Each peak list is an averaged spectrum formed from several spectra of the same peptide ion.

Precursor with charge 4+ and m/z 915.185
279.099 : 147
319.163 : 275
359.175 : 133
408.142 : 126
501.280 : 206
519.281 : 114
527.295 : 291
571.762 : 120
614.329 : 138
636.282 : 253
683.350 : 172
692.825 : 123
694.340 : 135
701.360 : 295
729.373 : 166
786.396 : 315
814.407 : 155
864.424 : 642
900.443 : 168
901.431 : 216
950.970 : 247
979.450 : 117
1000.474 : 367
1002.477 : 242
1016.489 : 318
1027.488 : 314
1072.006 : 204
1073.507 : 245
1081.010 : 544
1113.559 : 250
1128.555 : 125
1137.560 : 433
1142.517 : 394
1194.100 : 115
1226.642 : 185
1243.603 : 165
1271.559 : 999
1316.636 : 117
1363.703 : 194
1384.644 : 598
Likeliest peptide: RAEGISSYYDELIEMTSYWHLLGEGTHTVN[Deamidated]GK
Confidence: very high, 99%
Modified residues: deamidation on N30
Formula: C162H241N41O54S
Matched intensity: 80%
Cleavages seen: 19 of 31
Species: Escherichia coli
Order not fixed by the main ion series: R1-I5, S17-W19, G23-E24, G25-H27, T28-V29, N30-K32
Peak assignments:
int. YD	279.10
y3	319.16
int. YDE	408.14
y5	519.28
b5	527.30
b10++	571.76
b6	614.33
b11++	636.28
b7-H2O	683.35
b12++	692.83
b7	701.36
y8	814.41
b8	864.42
y16++	900.44
y17++	950.97
y10	1000.47
y18++	1016.49
b9	1027.49
y19-H2O++	1072.01
y19++	1081.01
y11	1113.56
y20-H2O++	1128.56
y20++	1137.56
b10	1142.52
y21++	1194.10
y12	1226.64
b11	1271.56
y13	1363.70
b12	1384.64

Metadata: Organism(s): Escherichia coli. Precursor fragmentation: HCD.